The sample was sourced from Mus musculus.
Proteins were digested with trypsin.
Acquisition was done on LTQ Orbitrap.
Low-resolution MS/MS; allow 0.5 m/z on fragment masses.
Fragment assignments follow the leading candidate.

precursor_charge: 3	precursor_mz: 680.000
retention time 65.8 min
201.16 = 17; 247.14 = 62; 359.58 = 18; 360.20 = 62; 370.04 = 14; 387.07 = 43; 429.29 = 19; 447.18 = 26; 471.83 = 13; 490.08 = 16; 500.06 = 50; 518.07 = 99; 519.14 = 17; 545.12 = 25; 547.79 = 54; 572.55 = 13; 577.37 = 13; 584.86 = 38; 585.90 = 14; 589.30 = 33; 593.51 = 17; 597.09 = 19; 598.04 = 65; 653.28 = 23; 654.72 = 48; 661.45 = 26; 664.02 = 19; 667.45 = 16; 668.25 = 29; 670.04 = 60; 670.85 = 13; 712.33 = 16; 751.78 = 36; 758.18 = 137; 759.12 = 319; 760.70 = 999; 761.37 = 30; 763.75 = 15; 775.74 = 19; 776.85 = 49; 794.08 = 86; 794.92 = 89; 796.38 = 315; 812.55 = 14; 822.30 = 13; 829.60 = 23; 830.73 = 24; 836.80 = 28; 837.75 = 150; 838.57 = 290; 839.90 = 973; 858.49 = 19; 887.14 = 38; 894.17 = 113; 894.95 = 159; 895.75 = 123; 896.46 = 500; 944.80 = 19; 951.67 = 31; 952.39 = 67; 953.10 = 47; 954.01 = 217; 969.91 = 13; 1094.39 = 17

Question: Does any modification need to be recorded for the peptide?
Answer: Yes, list a heavy SILAC label on K18.

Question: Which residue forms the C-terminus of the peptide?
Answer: Lysine, symbol K.

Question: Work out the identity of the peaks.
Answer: 247.14 (b2); 360.20 (b3); 447.18 (b4); 518.07 (b5); 519.14 (b5 isotope); 547.79 (y9^2); 589.30 (y4); 760.70 (y13^2); 796.38 (y14^2); 829.60 (b8); 839.90 (y15^2); 887.14 (b16^2); 896.46 (y16^2); 954.01 (y17^2)

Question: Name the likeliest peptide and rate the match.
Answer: {"MDISAPDVDVHGPDWHLK(+6.02)": "99%"}

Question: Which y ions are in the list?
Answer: y4, y9, y13, y14, y15, y16 and y17.

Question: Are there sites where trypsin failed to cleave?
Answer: Missed sites: 0.

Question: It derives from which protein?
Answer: AHNAK nucleoprotein (Ahnak, E9Q616), residues 3948 to 3965.